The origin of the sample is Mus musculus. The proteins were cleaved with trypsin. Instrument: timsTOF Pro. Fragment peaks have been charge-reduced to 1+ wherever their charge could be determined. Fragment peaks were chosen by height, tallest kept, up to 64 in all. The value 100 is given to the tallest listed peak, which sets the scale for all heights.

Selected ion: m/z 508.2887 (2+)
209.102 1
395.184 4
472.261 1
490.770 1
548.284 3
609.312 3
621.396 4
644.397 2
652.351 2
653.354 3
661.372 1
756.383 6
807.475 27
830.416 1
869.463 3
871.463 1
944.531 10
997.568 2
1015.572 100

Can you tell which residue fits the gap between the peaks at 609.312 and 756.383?
The two peaks differ by 147.071; this matches phenylalanine (F), residue mass 147.068.

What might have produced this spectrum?
AHWK[hydroxyisobutyryl]FLK
Confidence in the match: very likely

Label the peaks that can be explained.
621.40 -> y4+, 807.48 -> y5+ +W, 944.53 -> y6+ +H, 209.10 -> b2+ +AH, 395.18 -> b3+ +W, 609.31 -> b4+ +K[hydroxyisobutyryl], 756.38 -> b5+ +F, 869.46 -> b6+ +L, 1015.57 -> p+, 548.28 -> int WK[hydroxyisobutyryl]F, 661.37 -> int WK[hydroxyisobutyryl]FL

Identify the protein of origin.
Exportin-1 (Xpo1, Q6P5F9), residues 557 to 563.

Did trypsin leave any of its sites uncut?
No.

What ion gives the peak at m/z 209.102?
m/z 209.102 represents b2+, namely the first 2 residues (AH), charge 1+.